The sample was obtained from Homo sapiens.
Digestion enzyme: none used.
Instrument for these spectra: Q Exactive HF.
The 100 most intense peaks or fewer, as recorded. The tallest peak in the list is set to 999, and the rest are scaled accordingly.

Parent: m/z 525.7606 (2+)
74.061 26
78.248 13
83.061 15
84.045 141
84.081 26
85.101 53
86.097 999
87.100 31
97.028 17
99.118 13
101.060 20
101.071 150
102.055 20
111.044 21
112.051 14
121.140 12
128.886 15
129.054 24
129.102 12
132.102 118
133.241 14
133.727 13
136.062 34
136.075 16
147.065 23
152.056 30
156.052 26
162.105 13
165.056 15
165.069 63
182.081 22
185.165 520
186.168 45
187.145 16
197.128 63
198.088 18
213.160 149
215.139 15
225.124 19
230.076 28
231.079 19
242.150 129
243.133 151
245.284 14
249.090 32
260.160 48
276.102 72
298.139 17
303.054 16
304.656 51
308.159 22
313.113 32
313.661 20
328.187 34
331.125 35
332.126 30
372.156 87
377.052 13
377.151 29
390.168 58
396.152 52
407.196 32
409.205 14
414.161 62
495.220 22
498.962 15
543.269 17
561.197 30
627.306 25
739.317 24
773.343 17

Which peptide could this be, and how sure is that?
IVDNTTM(ox)QL, probability 0.99

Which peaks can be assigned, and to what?
74.061 T immonium, 84.045 Q-NH3 immonium, 86.097 L/I immonium, 87.100 L/I immonium 13C, 101.071 Q immonium, 132.102 y1, 185.165 a2, 186.168 a2 13C, 213.160 b2, 230.076 DN internal, 231.079 TM(ox)-H2O internal, 242.150 y2-H2O, 243.133 y2-NH3, 249.090 TM(ox) internal, 260.160 y2, 276.102 M(ox)Q internal, 313.113 DNT-H2O internal, 328.187 b3, 331.125 DNT internal, 377.151 TM(ox)Q internal, 390.168 y3-NH3, 407.196 y3, 773.343 b7-H2O

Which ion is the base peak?
m/z 86.097 is L/I immonium: the immonium ion of leucine or isoleucine.

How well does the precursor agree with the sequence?
Error +0.3 ppm vs. calculated m/z 525.7604.

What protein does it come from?
Isocitrate dehydrogenase [NAD] subunit gamma, mitochondrial (IDH3G, P51553), residues 252 to 260.

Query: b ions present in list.
b2 and b3.